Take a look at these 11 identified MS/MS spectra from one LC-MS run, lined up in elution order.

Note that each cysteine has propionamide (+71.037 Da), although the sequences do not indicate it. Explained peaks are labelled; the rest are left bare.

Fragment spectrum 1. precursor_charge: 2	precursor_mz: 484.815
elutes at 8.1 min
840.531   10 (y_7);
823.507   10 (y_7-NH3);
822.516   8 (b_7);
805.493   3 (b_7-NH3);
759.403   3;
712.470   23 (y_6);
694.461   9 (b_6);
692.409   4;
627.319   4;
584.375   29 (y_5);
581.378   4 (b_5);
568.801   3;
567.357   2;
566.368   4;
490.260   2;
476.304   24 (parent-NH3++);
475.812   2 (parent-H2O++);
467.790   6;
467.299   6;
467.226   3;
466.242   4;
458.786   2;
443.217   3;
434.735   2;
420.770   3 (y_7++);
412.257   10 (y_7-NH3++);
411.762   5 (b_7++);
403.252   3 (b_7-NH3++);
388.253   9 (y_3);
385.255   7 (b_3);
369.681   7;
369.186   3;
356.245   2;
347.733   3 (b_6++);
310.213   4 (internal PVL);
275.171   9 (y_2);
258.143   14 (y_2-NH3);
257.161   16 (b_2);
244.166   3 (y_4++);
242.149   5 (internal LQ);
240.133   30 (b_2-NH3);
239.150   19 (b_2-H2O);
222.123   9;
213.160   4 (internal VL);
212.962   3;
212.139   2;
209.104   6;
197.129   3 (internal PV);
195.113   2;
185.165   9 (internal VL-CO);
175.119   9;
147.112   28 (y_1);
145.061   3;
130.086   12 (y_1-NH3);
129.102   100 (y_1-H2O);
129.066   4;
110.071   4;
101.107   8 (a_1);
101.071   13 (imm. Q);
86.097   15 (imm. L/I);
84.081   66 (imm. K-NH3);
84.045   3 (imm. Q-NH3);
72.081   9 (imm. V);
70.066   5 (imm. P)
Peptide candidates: {"KQKPVLQK": "99%"}

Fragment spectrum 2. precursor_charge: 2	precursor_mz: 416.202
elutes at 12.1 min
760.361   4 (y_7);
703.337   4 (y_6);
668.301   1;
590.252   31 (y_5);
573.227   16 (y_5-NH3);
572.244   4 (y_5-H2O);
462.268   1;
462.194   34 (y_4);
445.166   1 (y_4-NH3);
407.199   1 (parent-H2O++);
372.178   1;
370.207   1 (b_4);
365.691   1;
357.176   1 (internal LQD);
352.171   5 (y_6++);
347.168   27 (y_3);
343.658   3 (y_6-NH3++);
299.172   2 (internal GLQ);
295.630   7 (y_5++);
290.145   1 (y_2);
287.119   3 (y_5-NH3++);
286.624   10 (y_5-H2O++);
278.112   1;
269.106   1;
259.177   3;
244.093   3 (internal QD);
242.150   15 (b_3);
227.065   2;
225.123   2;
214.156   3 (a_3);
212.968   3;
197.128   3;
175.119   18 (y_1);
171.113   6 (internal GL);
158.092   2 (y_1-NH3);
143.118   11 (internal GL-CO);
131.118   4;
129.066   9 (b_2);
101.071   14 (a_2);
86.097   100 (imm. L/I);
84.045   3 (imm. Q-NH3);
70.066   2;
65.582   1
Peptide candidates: {"AGLQDGDR": "99%"}

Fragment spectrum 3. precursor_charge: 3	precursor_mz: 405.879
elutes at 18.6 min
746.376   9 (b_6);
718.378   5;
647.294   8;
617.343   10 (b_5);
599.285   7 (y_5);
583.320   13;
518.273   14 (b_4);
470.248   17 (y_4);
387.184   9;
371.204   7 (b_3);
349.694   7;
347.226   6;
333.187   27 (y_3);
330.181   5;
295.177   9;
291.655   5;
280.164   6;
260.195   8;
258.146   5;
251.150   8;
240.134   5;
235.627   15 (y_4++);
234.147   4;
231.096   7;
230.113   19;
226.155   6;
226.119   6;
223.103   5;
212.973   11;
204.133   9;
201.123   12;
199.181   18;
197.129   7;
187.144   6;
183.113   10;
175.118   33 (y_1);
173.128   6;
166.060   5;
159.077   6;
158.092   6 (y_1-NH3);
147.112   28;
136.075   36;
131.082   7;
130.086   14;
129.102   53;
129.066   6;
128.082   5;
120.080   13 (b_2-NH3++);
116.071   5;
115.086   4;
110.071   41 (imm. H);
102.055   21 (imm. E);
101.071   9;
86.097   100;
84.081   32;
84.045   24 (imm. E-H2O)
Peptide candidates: {"VRDFVEHSAR": "99%"}

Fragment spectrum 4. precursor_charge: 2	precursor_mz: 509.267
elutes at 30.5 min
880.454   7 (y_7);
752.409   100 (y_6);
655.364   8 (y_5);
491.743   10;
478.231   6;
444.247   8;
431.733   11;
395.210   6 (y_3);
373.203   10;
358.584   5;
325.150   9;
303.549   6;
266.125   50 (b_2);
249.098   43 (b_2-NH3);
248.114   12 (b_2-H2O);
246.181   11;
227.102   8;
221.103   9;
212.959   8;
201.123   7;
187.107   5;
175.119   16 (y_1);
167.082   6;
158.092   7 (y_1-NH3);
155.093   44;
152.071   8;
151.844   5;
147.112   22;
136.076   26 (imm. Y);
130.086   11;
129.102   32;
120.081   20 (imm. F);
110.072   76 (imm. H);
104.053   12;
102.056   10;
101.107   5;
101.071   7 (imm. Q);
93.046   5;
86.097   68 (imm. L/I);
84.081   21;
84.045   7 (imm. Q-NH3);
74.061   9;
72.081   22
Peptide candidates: {"HQPFLGYR": "99%"}

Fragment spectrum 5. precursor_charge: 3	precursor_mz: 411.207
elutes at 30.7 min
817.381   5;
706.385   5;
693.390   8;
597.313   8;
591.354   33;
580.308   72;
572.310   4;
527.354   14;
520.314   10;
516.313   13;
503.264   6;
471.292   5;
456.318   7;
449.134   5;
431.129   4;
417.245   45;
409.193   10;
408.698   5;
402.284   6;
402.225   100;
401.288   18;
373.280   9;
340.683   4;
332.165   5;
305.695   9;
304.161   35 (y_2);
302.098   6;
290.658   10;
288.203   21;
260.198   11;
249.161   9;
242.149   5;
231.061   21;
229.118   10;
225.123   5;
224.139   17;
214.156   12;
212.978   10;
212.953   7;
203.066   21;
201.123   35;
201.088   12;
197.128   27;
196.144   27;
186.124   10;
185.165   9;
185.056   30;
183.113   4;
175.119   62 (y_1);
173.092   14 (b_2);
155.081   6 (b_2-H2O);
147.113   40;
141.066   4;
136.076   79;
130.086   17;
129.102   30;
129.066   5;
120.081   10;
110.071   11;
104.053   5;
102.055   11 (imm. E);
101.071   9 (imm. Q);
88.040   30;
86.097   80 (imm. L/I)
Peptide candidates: {"TAELQAQWER": "90%"}
Another precursor seems to contribute: DDAM[Oxidation]LLK, 2+, precursor 411.21. Ions: y_1 147.113, b_2 231.061, y_2 260.198, b_3 302.098, y_3 373.280, b_4 449.134, y_4 520.314, y_5 591.354, y_6 706.385

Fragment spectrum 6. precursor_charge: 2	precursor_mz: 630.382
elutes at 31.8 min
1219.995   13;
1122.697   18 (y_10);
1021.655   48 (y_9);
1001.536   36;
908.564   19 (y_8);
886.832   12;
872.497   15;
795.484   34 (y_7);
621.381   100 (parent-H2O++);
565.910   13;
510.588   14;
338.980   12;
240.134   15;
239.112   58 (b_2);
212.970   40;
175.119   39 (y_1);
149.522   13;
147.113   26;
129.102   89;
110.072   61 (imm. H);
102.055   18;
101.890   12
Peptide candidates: {"HTLIAQVPKPR": "99%"}

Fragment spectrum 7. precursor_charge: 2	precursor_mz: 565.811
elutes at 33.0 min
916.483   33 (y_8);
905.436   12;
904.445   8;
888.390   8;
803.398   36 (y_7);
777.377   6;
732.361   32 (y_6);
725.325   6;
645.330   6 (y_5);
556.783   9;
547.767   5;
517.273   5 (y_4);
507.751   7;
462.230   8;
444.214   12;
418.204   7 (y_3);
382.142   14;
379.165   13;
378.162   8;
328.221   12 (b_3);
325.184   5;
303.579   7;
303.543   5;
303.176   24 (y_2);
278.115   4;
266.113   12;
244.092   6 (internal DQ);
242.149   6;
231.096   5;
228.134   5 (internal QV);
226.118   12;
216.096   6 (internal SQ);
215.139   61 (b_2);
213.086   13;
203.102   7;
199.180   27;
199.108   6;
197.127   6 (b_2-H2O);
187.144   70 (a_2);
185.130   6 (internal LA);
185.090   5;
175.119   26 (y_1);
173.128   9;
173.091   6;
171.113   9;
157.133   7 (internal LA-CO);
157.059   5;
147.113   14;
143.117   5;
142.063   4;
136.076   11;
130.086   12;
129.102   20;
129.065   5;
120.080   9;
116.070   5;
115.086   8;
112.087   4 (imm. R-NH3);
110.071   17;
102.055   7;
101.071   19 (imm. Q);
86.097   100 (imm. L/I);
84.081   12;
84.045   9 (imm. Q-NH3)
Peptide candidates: {"TLLASQVDQR": "99%"}

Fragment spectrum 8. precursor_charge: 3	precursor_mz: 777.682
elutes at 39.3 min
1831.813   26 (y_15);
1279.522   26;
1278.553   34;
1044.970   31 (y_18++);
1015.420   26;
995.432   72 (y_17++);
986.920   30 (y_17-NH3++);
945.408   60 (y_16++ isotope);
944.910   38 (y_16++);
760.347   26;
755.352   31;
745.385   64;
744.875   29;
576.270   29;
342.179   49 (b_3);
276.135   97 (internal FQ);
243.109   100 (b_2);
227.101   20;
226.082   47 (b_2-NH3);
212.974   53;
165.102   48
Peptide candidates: {"NQVTGQDIFQDNHEEGPTCK": "90%"}

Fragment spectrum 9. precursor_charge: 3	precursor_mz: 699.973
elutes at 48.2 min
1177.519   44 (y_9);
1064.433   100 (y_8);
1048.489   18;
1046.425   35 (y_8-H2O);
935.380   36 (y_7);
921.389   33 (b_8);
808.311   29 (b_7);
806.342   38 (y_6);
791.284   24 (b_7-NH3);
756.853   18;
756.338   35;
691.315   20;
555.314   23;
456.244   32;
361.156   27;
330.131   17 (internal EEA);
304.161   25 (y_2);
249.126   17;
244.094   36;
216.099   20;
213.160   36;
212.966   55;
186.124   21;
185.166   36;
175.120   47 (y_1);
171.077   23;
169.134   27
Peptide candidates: {"YSEEANNLIEECEQAER": "90%"}

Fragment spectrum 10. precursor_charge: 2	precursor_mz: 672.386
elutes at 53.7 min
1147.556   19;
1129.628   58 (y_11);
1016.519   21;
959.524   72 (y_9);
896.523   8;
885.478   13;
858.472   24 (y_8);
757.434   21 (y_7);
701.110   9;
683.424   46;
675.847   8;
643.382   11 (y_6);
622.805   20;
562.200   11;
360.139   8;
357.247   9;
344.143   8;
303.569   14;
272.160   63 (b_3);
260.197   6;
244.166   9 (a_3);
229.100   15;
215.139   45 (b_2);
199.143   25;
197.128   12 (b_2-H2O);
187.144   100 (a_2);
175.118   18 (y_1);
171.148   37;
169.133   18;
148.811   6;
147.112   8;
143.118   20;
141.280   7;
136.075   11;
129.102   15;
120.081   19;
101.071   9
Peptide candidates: {"TIGITTNGINLAR": "99%"}

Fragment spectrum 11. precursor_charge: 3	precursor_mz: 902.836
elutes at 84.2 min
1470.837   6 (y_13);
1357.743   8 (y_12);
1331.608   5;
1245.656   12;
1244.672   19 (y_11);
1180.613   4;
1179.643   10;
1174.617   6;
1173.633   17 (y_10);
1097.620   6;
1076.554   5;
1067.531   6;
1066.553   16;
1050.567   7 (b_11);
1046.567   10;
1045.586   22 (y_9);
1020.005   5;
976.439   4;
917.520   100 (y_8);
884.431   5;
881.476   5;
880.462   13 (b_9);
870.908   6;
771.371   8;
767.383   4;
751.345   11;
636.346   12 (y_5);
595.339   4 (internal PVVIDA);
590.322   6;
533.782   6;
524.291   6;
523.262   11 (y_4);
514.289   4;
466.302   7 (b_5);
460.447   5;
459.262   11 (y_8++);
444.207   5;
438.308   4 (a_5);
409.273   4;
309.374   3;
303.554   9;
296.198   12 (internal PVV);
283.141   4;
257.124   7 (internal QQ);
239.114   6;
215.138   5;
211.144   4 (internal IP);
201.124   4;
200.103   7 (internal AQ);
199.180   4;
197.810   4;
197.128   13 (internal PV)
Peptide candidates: {"GIPVVIDADGLWLIAQQPALIQGYR": "90%"}

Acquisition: The sample was sourced from Bos taurus. Enzymatic digestion was performed using trypsin. Which instrument? Q Exactive HF.